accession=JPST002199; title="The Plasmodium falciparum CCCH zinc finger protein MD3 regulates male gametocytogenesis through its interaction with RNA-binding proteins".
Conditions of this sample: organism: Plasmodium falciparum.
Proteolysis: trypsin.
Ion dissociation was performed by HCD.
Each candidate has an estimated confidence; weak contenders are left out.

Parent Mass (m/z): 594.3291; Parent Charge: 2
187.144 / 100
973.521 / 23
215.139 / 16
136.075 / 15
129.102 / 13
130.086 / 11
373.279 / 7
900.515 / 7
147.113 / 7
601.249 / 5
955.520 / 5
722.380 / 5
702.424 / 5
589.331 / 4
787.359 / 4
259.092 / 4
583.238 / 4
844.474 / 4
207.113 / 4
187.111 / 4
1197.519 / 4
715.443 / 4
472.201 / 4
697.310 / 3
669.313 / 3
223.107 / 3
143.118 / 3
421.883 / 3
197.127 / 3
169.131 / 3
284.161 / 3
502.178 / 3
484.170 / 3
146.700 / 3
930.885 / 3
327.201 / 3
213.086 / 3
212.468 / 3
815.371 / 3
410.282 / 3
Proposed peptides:
  TIEEENVLIK 99%
Calculated mass: 1186.6445 Da; Mass error: -0.7 ppm; Matched intensity: 67%; Measured neutral mass: 1186.644 Da
Identified fragments:
mz,ion
129.102,y1-H2O
130.086,y1-NH3
147.113,y1
187.144,a2
197.127,b2-H2O
215.139,b2
259.092,internal EE
327.201,internal NVL
373.279,y3
472.201,internal EENV
502.178,internal EEEN
715.443,y6
815.371,b7
844.474,y7
955.520,y8-H2O
973.521,y8